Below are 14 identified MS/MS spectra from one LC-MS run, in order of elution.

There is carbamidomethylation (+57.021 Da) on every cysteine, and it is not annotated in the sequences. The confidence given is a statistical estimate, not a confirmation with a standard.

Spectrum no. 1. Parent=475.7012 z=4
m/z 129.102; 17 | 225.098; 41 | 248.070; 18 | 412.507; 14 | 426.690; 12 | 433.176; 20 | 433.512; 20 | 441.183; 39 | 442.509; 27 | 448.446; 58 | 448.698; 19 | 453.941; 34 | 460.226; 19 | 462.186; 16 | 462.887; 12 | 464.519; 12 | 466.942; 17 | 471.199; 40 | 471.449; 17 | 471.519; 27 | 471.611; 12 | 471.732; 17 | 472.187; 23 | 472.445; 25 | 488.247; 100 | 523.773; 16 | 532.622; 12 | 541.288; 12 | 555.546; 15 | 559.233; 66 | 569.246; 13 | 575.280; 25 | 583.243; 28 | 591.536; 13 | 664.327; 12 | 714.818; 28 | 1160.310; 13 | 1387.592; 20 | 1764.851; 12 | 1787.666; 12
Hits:
* SHCSPSERSHCSPSER (confidence 90%)
Matched peaks:
488.247 → y4
575.280 → y5
714.818 → y12^2
559.233 → y14^3
453.941 → y15^4
225.098 → b2
471.199 → b8^2
583.243 → b10^2
442.509 → b11^3
471.519 → b12^3
471.449 → precursor-NH3^4
248.070 → int CS

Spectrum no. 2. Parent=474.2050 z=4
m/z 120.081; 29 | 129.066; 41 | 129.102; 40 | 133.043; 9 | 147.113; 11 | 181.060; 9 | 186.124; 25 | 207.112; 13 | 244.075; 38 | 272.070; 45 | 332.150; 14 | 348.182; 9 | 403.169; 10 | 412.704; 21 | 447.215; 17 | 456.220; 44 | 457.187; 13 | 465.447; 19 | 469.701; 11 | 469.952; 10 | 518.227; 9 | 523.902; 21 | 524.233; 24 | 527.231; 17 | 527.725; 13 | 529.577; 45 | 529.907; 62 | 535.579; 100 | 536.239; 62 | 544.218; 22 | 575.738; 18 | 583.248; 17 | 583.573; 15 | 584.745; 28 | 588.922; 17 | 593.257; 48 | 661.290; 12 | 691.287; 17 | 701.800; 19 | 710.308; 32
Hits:
* ECGKSFNCSSNHTTHK (confidence 99%)
Matched peaks:
147.113 → y1
412.704 → y7^2
456.220 → y8^2
536.239 → y9^2
593.257 → y10^2
710.308 → y12^2
535.579 → y14^3
588.922 → y15^3
129.102 → y1-H2O
447.215 → y8-H2O^2
527.231 → y9-H2O^2
527.725 → y9-NH3^2
584.745 → y10-NH3^2
701.800 → y12-NH3^2
272.070 → b2-H2O
457.187 → b4-H2O
544.218 → b5-H2O
691.287 → b6-H2O
403.169 → b7-H2O^2
469.701 → precursor-H2O^4
469.952 → precursor-NH3^4
186.124 → int GK
120.081 → immonium F
133.043 → immonium C(cam)

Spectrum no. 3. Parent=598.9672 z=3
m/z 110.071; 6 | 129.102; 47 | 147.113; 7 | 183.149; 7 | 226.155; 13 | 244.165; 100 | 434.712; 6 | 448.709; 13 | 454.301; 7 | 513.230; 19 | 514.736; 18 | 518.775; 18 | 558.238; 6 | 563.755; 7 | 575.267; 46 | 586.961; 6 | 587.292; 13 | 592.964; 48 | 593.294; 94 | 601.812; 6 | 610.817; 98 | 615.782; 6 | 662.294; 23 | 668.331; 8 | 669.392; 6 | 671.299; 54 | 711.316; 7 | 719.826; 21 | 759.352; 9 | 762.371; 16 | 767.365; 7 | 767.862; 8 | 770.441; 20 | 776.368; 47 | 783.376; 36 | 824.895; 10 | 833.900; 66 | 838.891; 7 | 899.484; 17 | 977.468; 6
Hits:
* KTTEDPSHETSQPIPK (confidence 99%)
Matched peaks:
147.113 → y1
244.165 → y2
454.301 → y4
669.392 → y6
770.441 → y7
899.484 → y8
518.775 → y9^2
610.817 → y11^2
668.331 → y12^2
783.376 → y14^2
833.900 → y15^2
575.267 → b5
759.352 → b7
448.709 → b8^2
513.230 → b9^2
563.755 → b10^2
671.299 → b12^2
719.826 → b13^2
776.368 → b14^2
824.895 → b15^2
129.102 → y1-H2O
226.155 → y2-H2O
601.812 → y11-H2O^2
558.238 → b5-NH3
662.294 → b12-H2O^2
711.316 → b13-NH3^2
767.365 → b14-H2O^2
767.862 → b14-NH3^2
592.964 → precursor-H2O^3
593.294 → precursor-NH3^3
110.071 → immonium H

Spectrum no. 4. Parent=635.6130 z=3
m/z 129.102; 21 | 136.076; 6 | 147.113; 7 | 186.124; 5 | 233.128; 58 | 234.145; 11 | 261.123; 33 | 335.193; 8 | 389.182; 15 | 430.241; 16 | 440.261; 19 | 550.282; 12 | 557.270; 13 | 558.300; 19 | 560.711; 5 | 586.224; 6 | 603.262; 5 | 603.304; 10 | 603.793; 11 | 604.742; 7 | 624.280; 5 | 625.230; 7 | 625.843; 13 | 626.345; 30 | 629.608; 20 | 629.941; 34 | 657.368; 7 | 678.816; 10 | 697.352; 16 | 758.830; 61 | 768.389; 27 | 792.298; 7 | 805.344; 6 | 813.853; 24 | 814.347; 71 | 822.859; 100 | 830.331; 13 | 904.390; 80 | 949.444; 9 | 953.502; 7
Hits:
* PYQCNECGKAFSQTSK (confidence 99%)
Matched peaks:
147.113 → y1
234.145 → y2
335.193 → y3
550.282 → y5
697.352 → y6
768.389 → y7
953.502 → y9
557.270 → y10^2
678.816 → y12^2
758.830 → y13^2
822.859 → y14^2
904.390 → y15^2
603.262 → y15^3
261.123 → b2
389.182 → b3
792.298 → b6
604.742 → b10^2
129.102 → y1-H2O
813.853 → y14-H2O^2
814.347 → y14-NH3^2
560.711 → b9-NH3^2
233.128 → a2
629.608 → precursor-H2O^3
629.941 → precursor-NH3^3
186.124 → int GK
136.076 → immonium Y

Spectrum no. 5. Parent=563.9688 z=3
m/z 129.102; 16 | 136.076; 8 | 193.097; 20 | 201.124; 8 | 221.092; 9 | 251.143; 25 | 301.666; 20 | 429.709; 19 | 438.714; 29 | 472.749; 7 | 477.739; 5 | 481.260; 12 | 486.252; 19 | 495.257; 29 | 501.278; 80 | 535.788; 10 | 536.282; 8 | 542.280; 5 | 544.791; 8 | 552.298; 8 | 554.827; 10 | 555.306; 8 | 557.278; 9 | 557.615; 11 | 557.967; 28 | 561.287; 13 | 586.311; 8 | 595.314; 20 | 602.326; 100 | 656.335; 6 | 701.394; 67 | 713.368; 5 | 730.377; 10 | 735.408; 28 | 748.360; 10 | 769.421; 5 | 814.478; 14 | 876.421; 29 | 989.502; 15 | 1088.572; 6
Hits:
* GYTKSPNQLVTPAASR (confidence 90%)
Matched peaks:
501.278 → y5
251.143 → y5^2
602.326 → y6
301.666 → y6^2
701.394 → y7
814.478 → y8
735.408 → y14^2
221.092 → b2
748.360 → b7
876.421 → b8
438.714 → b8^2
989.502 → b9
495.257 → b9^2
1088.572 → b10
544.791 → b10^2
595.314 → b11^2
429.709 → b8-H2O^2
486.252 → b9-H2O^2
535.788 → b10-H2O^2
536.282 → b10-NH3^2
586.311 → b11-H2O^2
193.097 → a2
557.967 → precursor-H2O^3
201.124 → int VT
136.076 → immonium Y

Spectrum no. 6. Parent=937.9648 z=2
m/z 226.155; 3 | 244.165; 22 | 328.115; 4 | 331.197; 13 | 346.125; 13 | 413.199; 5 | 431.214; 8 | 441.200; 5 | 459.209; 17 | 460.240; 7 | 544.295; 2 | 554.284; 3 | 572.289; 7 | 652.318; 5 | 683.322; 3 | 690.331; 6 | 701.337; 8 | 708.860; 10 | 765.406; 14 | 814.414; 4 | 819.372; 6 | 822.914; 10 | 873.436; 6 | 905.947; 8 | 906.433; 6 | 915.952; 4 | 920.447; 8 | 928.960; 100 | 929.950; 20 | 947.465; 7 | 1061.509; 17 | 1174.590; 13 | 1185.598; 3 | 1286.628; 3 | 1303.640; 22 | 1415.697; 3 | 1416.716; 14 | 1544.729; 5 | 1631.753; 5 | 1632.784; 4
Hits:
* ETDIIELNKETEESPK (confidence 99%)
Matched peaks:
244.165 → y2
331.197 → y3
460.240 → y4
690.331 → y6
819.372 → y7
947.465 → y8
1061.509 → y9
1174.590 → y10
1303.640 → y11
652.318 → y11^2
1416.716 → y12
708.860 → y12^2
765.406 → y13^2
822.914 → y14^2
873.436 → y15^2
346.125 → b3
459.209 → b4
572.289 → b5
701.337 → b6
814.414 → b7
1185.598 → b10
1286.628 → b11
1415.697 → b12
1544.729 → b13
1631.753 → b14
226.155 → y2-H2O
328.115 → b3-H2O
441.200 → b4-H2O
554.284 → b5-H2O
683.322 → b6-H2O
431.214 → a4
544.295 → a5
928.960 → precursor-H2O^2

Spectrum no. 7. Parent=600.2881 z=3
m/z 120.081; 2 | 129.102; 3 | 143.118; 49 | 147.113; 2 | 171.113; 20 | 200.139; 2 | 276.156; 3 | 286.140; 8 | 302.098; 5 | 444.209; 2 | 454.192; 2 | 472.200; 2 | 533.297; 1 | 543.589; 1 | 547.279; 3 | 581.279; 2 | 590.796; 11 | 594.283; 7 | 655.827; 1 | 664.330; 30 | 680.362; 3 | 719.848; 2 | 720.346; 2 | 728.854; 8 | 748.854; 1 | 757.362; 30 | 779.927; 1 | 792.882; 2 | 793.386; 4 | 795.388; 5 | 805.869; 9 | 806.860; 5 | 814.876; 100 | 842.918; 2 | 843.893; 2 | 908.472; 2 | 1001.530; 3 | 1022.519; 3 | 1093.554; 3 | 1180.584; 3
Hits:
* GLDGEFSANIDFKEEK (confidence 99%)
Matched peaks:
147.113 → y1
276.156 → y2
533.297 → y4
680.362 → y5
795.388 → y6
908.472 → y7
1022.519 → y8
1093.554 → y9
547.279 → y9^2
1180.584 → y10
590.796 → y10^2
664.330 → y11^2
728.854 → y12^2
757.362 → y13^2
814.876 → y14^2
543.589 → y14^3
581.279 → y15^3
171.113 → b2
286.140 → b3
472.200 → b5
129.102 → y1-H2O
719.848 → y12-H2O^2
748.854 → y13-NH3^2
805.869 → y14-H2O^2
454.192 → b5-H2O
143.118 → a2
444.209 → a5
594.283 → precursor-H2O^3
302.098 → int DGE
120.081 → immonium F
720.346 → y12-H2O^2 13C

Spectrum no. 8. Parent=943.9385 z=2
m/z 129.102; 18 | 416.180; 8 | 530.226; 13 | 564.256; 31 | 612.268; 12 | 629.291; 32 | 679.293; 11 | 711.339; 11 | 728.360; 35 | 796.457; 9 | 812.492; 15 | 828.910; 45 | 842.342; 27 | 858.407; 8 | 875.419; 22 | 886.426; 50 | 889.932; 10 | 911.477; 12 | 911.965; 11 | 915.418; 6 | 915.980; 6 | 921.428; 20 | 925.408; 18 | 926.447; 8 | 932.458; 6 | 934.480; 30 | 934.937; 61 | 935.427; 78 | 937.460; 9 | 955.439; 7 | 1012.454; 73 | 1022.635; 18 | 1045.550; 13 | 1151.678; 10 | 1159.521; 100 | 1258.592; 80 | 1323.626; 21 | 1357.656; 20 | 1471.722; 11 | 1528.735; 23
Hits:
* DDKGNVVFGLYDCQTR (confidence 99%)
Matched peaks:
564.256 → y4
679.293 → y5
842.342 → y6
955.439 → y7
1012.454 → y8
1159.521 → y9
1258.592 → y10
1357.656 → y11
1471.722 → y12
1528.735 → y13
828.910 → y14^2
886.426 → y15^2
416.180 → b4
530.226 → b5
629.291 → b6
728.360 → b7
875.419 → b8
932.458 → b9
1045.550 → b10
1323.626 → b12
612.268 → b6-NH3
711.339 → b7-NH3
858.407 → b8-NH3
915.418 → b9-NH3
934.937 → precursor-H2O^2
935.427 → precursor-NH3^2

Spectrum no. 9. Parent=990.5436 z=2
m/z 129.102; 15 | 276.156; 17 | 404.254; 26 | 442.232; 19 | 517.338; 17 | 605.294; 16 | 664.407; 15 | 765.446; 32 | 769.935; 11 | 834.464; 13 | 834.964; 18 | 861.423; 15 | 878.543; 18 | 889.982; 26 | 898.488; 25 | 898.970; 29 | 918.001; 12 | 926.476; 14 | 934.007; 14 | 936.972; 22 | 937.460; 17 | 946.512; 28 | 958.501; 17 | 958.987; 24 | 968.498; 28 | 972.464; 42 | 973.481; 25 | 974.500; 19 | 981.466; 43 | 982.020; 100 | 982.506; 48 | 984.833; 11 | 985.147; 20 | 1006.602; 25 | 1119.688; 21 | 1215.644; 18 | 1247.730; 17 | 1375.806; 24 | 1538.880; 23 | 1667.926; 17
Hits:
* LAQEYQQLQITFLKEK (confidence 99%)
Matched peaks:
276.156 → y2
404.254 → y3
517.338 → y4
664.407 → y5
765.446 → y6
878.543 → y7
1006.602 → y8
1119.688 → y9
1247.730 → y10
1375.806 → y11
1538.880 → y12
769.935 → y12^2
1667.926 → y13
834.464 → y13^2
898.488 → y14^2
934.007 → y15^2
442.232 → b4
605.294 → b5
861.423 → b7
974.500 → b8
1215.644 → b10
129.102 → y1-H2O
889.982 → y14-NH3^2
834.964 → y13^2 13C

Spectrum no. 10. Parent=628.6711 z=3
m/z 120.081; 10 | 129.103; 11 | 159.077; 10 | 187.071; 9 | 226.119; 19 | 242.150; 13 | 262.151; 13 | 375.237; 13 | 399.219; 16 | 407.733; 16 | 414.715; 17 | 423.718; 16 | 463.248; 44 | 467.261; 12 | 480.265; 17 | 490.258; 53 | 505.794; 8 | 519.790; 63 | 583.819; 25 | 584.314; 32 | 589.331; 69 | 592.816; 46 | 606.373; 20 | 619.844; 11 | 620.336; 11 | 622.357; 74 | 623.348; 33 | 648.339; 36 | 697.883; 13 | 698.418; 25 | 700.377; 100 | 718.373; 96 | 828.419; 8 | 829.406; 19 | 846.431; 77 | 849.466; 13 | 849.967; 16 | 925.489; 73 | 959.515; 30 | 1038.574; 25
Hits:
* DAFRPLPQLQEVDLSR (confidence 99%)
Matched peaks:
262.151 → y2
375.237 → y3
490.258 → y4
589.331 → y5
718.373 → y6
846.431 → y7
423.718 → y7^2
959.515 → y8
480.265 → y8^2
592.816 → y10^2
849.466 → y14^2
187.071 → b2
700.377 → b6
399.219 → b7^2
925.489 → b8
463.248 → b8^2
1038.574 → b9
519.790 → b9^2
583.819 → b10^2
648.339 → b11^2
828.419 → y7-H2O
829.406 → y7-NH3
414.715 → y7-H2O^2
159.077 → a2
226.119 → int PQ
242.150 → int QL
467.261 → int PQLQ
120.081 → immonium F
849.967 → y14^2 13C

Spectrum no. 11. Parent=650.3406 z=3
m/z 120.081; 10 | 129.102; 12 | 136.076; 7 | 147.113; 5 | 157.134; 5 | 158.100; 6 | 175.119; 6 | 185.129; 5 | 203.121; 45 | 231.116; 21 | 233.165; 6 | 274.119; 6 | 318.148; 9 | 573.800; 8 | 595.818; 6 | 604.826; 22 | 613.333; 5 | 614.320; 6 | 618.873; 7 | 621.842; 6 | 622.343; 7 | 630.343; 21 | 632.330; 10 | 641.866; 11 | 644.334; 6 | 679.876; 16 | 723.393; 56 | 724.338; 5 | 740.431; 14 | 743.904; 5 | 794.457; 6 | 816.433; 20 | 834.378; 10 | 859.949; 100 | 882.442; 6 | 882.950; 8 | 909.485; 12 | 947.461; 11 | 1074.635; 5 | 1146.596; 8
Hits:
* MVSWSVIAKIQEICER (confidence 99%)
Matched peaks:
175.119 → y1
834.378 → y6
947.461 → y7
1146.596 → y9
573.800 → y9^2
630.343 → y10^2
679.876 → y11^2
723.393 → y12^2
816.433 → y13^2
859.949 → y14^2
909.485 → y15^2
231.116 → b2
318.148 → b3
622.343 → b11^2
203.121 → a2
644.334 → precursor-H2O^3
157.134 → int IA-CO
185.129 → int IA
274.119 → int SW

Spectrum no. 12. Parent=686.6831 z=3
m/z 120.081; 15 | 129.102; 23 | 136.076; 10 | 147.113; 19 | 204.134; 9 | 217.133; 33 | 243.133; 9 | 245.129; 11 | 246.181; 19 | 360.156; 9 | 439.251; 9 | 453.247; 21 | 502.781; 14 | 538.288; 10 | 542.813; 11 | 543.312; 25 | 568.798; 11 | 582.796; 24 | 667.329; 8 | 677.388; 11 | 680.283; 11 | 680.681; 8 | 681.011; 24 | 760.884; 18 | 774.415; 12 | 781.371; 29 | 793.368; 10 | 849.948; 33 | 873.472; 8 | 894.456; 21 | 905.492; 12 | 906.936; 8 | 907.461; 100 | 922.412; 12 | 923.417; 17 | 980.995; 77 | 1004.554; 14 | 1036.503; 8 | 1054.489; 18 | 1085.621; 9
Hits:
* PFDLRIYVCLNEYEVK (confidence 99%)
Matched peaks:
147.113 → y1
246.181 → y2
538.288 → y4
667.329 → y5
781.371 → y6
894.456 → y7
1054.489 → y8
849.948 → y13^2
907.461 → y14^2
980.995 → y15^2
245.129 → b2
360.156 → b3
905.492 → b7
453.247 → b7^2
1004.554 → b8
502.781 → b8^2
582.796 → b9^2
760.884 → b12^2
906.936 → b14^2
129.102 → y1-H2O
217.133 → a2
680.681 → precursor-H2O^3
681.011 → precursor-NH3^3
120.081 → immonium F
136.076 → immonium Y

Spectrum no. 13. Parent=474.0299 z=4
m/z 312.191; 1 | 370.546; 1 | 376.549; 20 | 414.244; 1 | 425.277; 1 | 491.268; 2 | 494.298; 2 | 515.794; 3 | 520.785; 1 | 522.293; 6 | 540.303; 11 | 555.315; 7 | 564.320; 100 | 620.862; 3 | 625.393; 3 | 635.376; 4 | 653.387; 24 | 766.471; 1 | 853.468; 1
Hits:
* PTLIDLLPTFRHTLQK (confidence 90%)
Matched peaks:
515.794 → y8^2
564.320 → y9^2
376.549 → y9^3
620.862 → y10^2
414.244 → y10^3
312.191 → b3
425.277 → b4
540.303 → b5
653.387 → b6
766.471 → b7
555.315 → y9-H2O^2
522.293 → b5-H2O
635.376 → b6-H2O
625.393 → a6

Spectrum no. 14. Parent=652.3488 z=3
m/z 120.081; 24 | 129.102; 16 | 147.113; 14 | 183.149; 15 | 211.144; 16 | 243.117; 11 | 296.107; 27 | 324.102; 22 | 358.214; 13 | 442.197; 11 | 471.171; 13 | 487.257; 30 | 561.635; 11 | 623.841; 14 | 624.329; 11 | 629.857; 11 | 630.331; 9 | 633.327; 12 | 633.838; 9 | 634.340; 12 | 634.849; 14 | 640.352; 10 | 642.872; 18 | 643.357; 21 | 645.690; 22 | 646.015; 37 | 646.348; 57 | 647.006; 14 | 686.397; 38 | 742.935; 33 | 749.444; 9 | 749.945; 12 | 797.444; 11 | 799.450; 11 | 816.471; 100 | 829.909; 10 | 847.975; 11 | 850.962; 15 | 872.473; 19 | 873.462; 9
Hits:
* CYFLGIDRDIDTLILK (confidence 90%)
Matched peaks:
147.113 → y1
686.397 → y12^2
742.935 → y13^2
816.471 → y14^2
324.102 → b2
471.171 → b3
129.102 → y1-H2O
296.107 → a2
646.348 → precursor-H2O^3
120.081 → immonium F

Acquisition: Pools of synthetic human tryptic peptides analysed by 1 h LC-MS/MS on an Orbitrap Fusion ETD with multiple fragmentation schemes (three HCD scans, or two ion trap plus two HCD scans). Sample details: run type: standard. The fragments were produced by HCD. Material: synthetic peptides.